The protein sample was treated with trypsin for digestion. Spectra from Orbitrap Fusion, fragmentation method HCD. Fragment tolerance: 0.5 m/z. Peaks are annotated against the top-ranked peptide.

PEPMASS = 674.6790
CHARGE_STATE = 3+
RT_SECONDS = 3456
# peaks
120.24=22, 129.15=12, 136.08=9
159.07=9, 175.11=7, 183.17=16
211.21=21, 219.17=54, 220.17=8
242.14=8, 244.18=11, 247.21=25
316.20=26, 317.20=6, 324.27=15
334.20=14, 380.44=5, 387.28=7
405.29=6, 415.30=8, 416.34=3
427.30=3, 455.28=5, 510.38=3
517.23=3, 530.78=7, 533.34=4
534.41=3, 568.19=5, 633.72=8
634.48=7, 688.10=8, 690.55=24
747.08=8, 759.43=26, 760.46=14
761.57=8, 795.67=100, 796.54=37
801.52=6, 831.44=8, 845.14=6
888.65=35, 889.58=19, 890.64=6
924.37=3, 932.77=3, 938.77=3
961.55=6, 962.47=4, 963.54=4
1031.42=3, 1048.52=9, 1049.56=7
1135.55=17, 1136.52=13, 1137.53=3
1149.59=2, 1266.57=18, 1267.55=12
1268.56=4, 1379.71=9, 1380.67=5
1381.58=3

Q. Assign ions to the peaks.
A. y1 +R = 175.11, y4 +KTE = 533.34, y6 +PE = 759.43, y6++ = 380.44, y8 +SD = 961.55, y9 +S = 1048.52, y10 +S = 1135.55, y10++ = 568.19, y11 +M = 1266.57, y11++ = 633.72, y12 +I = 1379.71, y12++ = 690.55, y13++ +I = 747.08, y14++ +P = 795.67, y15++ +V = 845.14, y16++ +S = 888.65, b2 +FV = 247.21, b3 +S = 334.20, y3-H2O = 387.28, b3-H2O = 316.20, b4-H2O = 415.30, a2 = 219.17, b4-H2O M+1 = 416.34, y6 M+1 = 760.46, y8 M+1 = 962.47, y9 M+1 = 1049.56, y10 M+1 = 1136.52, y11 M+1 = 1267.55, y12 M+1 = 1380.67

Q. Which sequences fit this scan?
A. FVSVPIIMSSSDPEKTER - 99%

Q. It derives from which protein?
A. NEDD4-binding protein 2-like 2 (N4bp2, F8VQG7), residues 499 to 516.

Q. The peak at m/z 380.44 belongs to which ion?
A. It is y6++ at m/z 380.44: the last 6 residues (PEKTER), charge 2+.

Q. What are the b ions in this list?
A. b2 and b3.